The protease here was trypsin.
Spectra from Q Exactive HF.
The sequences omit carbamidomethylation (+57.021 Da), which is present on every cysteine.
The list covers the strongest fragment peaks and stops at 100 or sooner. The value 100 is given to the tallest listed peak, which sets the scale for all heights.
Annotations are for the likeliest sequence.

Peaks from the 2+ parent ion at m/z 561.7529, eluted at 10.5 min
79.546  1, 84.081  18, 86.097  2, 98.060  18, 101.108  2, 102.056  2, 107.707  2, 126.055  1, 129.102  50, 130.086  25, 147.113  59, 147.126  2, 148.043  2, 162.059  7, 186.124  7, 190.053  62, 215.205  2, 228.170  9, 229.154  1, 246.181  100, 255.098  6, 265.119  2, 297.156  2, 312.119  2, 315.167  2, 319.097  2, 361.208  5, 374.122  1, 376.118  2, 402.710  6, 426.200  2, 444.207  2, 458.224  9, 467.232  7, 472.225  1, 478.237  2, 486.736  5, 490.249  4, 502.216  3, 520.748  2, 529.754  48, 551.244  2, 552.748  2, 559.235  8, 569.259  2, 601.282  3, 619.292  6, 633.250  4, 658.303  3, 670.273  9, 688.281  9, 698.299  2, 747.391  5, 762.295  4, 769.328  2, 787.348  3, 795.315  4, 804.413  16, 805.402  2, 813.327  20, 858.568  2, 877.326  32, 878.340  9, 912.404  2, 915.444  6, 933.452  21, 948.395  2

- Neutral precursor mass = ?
  The neutral mass is 1121.491 Da, from (m/z − 1.00728) × 2.

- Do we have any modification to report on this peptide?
  Yes, record acetylation on the N-terminus and oxidation on M1.

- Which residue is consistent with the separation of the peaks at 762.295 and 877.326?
  A difference of 115.031 is observed; it matches aspartate (D), residue mass 115.027.

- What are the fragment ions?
  246.181  y(2)
190.053  b(1)
147.113  y(1)
129.102  y(1)-H2O
529.754  p-CH4SO++
877.326  b(7)
130.086  y(1)-NH3
933.452  y(8)
813.327  b(7)-CH4SO
84.081  K-NH3 immonium
804.413  y(7)
458.224  y(8)-H2O++
228.170  y(2)-H2O
186.124  int(GK)
162.059  a(1)
467.232  y(8)++
619.292  y(5)
915.444  y(8)-H2O
255.098  b(2)-CH4SO
402.710  y(7)++
361.208  y(3)
747.391  y(6)
490.249  y(4)
762.295  b(6)
633.250  b(5)
601.282  y(5)-H2O
502.216  int(KEED)
102.056  E immonium
569.259  b(5)-CH4SO
315.167  int(EGK)
698.299  b(6)-CH4SO
376.118  b(3)
312.119  b(3)-CH4SO
319.097  b(2)
297.156  int(EGK-H2O)
552.748  p-H2O++
444.207  int(EGKE)
101.108  K immonium
229.154  y(2)-NH3
374.122  int(EED)

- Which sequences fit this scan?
  [Acetyl]-M[Oxidation]EGKEEDVK (near certain)